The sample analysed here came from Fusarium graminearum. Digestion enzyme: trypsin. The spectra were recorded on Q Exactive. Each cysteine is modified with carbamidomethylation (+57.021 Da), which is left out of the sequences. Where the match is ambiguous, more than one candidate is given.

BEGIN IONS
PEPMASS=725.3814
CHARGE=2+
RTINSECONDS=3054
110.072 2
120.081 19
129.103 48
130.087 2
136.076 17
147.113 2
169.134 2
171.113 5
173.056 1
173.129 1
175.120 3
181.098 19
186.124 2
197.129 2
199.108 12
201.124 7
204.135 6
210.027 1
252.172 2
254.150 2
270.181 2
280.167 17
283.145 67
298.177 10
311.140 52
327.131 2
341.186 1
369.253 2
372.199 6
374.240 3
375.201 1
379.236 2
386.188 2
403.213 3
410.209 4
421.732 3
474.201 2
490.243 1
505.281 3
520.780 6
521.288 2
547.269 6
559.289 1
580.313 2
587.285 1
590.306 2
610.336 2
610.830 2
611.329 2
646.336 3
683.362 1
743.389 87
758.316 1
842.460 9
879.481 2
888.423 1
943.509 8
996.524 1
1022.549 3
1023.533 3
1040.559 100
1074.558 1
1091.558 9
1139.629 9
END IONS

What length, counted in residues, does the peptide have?
13 residues.

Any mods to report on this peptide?
No modifications to list.

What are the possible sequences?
{"FYVPTVPVGSPMR": "very strong"}

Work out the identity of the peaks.
immonium F at 120.081 | immonium Y at 136.076 | VP-CO internal at 169.134 | PT-CO internal at 171.113 | TV-CO internal at 173.129 | y_1 at 175.120 | PT-H2O internal at 181.098 | VP internal at 197.129 | PT internal at 199.108 | TV internal at 201.124 | PVG internal at 254.150 | VPT-H2O internal at 280.167 | a_2 at 283.145 | VPT internal at 298.177 | b_2 at 311.140 | y_7 2+ at 372.199 | y_3-NH3 at 386.188 | y_3 at 403.213 | b_3 at 410.209 | y_8 2+ at 421.732 | y_4 at 490.243 | y_10 2+ at 520.780 | y_5 at 547.269 | y_6 at 646.336 | y_7 at 743.389 | y_8 at 842.460 | y_9 at 943.509 | y_10-H2O at 1022.549 | y_10-NH3 at 1023.533 | y_10 at 1040.559 | y_11 at 1139.629

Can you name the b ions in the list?
b2 and b3.

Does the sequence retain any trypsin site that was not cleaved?
It has none.